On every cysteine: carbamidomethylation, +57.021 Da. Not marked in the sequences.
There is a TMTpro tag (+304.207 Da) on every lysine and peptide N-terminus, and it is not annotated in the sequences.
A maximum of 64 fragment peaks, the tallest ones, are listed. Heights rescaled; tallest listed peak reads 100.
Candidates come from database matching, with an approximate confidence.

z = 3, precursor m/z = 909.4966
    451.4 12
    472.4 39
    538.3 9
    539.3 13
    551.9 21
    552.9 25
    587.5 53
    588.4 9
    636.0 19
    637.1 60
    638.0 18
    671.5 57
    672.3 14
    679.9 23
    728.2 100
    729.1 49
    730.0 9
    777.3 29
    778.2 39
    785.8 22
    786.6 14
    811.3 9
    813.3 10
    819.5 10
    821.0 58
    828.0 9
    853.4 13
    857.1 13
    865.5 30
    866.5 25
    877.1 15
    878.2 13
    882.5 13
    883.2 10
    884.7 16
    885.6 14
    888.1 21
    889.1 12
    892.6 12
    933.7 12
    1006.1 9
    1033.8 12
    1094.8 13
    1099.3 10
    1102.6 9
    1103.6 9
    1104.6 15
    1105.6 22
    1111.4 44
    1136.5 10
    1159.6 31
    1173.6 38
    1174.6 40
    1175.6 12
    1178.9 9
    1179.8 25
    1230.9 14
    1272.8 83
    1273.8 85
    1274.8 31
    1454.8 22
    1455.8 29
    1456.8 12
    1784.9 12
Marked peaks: 451.4: y(1)+, 538.3: y(2)+, 551.9: b(7)++, 552.9: y(8)++, 587.5: b(8)++, 636.0: b(9)++, 637.1: y(10)++, 671.5: b(10)++, 728.2: b(11)++, 777.3: b(4)+ or y(13)++, 813.3: y(14)++, 865.5: y(5)+, 1102.6: b(7)+, 1104.6: y(8)+, 1173.6: b(8)+, 1272.8: y(10)+, 1454.8: b(11)+
Candidates:
1. MPDEPVEAPALPAPAAPMVSK (high, 99%)
Formula: C110[13C]14H202N24[15N]4O35S2
Theoretical neutral mass: 2725.4680 Da
Precursor error: -0.0 ppm
Matched intensity: 38%
Protein: Bromodomain-containing protein 3 (BRD3, Q15059)
Location: 415-435
Taxon: Homo sapiens
Observed mass: 2725.468 Da
Order taken from the database: M1-E7, P12-A13, P14-A16, P17-V19

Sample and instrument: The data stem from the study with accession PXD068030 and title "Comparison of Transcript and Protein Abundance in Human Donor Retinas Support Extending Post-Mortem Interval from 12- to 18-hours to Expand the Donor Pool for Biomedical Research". In terms of species, the sample is from Homo sapiens. Sample details: material: retina (macular punch inferior to fovea); mixed in multiplex: post-mortem interval 12 h and 18 h, 7 donors; fraction: high pH fraction 27% acetonitrile. Protease for the digest: trypsin. Instrument = Orbitrap Eclipse; fragmentation = CID. The fragment scans are low resolution (about ±0.5 m/z).